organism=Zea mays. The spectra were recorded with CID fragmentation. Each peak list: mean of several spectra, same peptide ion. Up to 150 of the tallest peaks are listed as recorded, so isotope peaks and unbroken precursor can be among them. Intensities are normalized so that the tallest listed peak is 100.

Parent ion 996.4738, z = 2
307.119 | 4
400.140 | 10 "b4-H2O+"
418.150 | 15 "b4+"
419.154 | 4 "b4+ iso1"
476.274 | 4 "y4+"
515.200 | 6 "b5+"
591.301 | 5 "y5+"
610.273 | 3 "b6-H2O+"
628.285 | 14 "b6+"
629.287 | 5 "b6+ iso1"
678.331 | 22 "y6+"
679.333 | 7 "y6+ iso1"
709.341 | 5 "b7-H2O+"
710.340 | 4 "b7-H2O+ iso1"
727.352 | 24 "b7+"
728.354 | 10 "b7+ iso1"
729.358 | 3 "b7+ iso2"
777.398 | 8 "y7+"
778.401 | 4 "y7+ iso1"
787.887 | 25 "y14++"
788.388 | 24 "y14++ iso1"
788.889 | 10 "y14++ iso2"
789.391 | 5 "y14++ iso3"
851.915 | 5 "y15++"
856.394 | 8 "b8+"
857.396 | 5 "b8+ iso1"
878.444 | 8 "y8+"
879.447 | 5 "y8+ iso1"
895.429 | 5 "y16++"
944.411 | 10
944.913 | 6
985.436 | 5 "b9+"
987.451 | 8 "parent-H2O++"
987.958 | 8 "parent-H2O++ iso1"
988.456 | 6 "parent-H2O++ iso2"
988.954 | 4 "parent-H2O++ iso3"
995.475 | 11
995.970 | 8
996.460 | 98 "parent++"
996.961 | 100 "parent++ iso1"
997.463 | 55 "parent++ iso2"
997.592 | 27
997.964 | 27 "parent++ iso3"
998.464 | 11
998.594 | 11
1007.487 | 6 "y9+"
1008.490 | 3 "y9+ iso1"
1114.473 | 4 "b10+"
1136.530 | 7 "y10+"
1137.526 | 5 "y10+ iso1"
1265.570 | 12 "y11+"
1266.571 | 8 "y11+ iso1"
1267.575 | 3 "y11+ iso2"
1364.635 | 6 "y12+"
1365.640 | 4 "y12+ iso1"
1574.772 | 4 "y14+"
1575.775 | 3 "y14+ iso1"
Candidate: SDSQPIVEEETVSDTISR [99%]
PTMs: none; Molecular formula: C81H134N22O36; Calculated mass: 1990.9331 Da; Share of listed intensity explained: 88%; Order not fixed by the main ion series: S1-D2, T15-R18